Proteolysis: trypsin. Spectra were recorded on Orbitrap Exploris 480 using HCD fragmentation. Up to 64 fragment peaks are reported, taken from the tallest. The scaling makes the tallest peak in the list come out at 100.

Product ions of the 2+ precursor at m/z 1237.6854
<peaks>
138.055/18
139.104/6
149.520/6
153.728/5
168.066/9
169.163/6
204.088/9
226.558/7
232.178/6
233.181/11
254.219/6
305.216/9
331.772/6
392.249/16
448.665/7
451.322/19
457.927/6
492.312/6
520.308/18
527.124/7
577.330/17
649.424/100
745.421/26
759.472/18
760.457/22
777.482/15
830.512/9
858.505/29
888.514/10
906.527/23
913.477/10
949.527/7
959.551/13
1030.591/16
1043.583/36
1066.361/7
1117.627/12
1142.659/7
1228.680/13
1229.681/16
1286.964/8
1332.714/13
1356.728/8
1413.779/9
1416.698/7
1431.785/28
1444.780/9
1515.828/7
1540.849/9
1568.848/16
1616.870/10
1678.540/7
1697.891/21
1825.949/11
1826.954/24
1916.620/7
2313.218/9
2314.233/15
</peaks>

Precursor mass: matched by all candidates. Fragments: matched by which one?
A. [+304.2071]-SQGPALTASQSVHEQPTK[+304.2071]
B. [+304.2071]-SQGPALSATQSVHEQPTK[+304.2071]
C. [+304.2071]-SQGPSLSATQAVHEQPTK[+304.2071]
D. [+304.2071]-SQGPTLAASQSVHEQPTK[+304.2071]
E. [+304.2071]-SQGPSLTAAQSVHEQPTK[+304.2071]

Answer: A
Matched b and y ions stand at 25 for A, 21 for B, 16 for C, 23 for D and 18 for E.

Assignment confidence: 99%
Fragment matches: y1 451.322, y3 649.424, y4 777.482, y5 906.527, y6 1043.583, y7 1142.659, y8 1229.681, y10 1444.780, y11 1515.828, y12 1616.870, y15++ 949.527, b1 392.249, b2 520.308, b3 577.330, b5 745.421, b6 858.505, b7 959.551, b8 1030.591, b9 1117.627, b11 1332.714, b12 1431.785, b13 1568.848, b14 1697.891, b15 1825.949, b15++ 913.477, y4-H2O 759.472, y4-NH3 760.457, y5-H2O 888.514, b12-H2O 1413.779, a2 492.312, a6 830.512, a13 1540.849, p-H2O++ 1228.680, intact tag 305.216, b15 iso1 1826.954